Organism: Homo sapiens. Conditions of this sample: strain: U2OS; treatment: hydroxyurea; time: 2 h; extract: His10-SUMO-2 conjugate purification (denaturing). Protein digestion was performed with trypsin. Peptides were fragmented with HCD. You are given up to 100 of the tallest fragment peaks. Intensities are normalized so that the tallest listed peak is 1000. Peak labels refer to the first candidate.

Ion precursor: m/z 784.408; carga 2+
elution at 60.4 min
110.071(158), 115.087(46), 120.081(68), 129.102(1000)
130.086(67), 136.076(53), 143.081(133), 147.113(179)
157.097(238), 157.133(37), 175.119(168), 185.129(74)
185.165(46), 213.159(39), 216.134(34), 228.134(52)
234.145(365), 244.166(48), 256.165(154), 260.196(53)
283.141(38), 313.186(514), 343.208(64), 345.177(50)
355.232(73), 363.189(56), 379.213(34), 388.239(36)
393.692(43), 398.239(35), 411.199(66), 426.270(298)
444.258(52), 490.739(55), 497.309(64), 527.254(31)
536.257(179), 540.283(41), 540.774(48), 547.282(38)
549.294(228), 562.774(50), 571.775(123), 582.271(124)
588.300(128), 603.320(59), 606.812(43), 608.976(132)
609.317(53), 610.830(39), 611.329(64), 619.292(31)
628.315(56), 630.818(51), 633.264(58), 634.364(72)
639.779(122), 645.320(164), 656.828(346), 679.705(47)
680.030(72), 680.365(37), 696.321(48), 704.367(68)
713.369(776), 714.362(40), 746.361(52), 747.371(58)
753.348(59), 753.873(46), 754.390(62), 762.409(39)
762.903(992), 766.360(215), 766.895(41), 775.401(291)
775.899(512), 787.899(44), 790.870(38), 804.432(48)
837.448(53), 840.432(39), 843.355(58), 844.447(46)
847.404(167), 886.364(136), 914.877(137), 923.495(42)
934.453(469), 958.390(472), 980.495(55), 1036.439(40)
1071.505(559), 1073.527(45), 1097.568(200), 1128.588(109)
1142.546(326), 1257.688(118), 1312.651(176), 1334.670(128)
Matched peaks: [(147.11, "y1 +K"), (234.15, "y2 +S"), (363.19, "y3 +E"), (588.30, "y5 +PQ"), (645.32, "y6 +G"), (746.36, "y7 +T"), (934.45, "y9 +ST"), (1071.51, "y10 +H"), (536.26, "y10(2+)"), (1142.55, "y11 +A"), (571.78, "y11(2+)"), (628.32, "y12(2+) +L"), (1312.65, "y13 +G"), (656.83, "y13(2+)"), (713.37, "y14(2+) +L"), (143.08, "b1 +[Carbamyl]-V"), (256.17, "b2 +L"), (313.19, "b3 +G"), (426.27, "b4 +L"), (497.31, "b5 +A"), (634.36, "b6 +H"), (923.50, "b9 +STT"), (603.32, "b12(2+) +GPQ"), (1334.67, "b13 +E"), (129.10, "y1-H2O"), (130.09, "y1-NH3"), (216.13, "y2-H2O"), (345.18, "y3-H2O"), (527.25, "y10-H2O(2+)"), (562.77, "y11-H2O(2+)"), (704.37, "y14-H2O(2+)"), (804.43, "b8-H2O"), (115.09, "a1"), (775.40, "prec-H2O(2+)"), (775.90, "prec-NH3(2+)"), (157.13, "int. LA-CO"), (185.13, "int. LA"), (283.14, "int. GPQ"), (355.23, "int. LGLA"), (110.07, "imm H")]
Possible identities:
1. [Carbamyl]-VLGLAHSTTGPQESK (confidence 99%)
Share of listed intensity explained: 58% | Bonds covered: 12 of 14 | Protein match: AT-rich interactive domain-containing protein 5B (ARID5B, Q14865)